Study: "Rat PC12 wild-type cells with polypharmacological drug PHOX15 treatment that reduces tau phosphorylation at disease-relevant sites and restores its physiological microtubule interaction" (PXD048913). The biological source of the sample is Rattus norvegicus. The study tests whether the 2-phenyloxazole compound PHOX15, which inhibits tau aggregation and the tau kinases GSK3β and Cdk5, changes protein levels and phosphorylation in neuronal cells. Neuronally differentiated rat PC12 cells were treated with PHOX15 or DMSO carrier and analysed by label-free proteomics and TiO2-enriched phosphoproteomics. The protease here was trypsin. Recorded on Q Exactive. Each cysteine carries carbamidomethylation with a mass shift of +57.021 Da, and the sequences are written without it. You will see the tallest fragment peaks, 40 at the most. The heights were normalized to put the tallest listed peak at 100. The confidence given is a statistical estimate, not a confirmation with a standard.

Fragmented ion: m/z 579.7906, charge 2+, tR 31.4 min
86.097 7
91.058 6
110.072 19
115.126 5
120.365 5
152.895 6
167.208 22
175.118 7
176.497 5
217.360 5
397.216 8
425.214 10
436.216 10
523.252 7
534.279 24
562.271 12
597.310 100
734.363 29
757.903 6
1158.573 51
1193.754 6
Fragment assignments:
m/z 175.118: y1 +R
m/z 597.310: y5
m/z 734.363: y6 +H
m/z 436.216: y7++ +H
m/z 523.252: y9++ +SS
m/z 425.214: b4
m/z 562.271: b5 +H
m/z 397.216: a4
m/z 534.279: a5
m/z 1158.573: prec
m/z 86.097: imm. L/I
m/z 110.072: imm. H
Potential peptides:
  ISSHHPHTSR (confidence 99%)
Error: -2.0 ppm
Share of listed intensity explained: 81%
Bonds covered: 5 of 9
Stretches of unproven order: P6-S9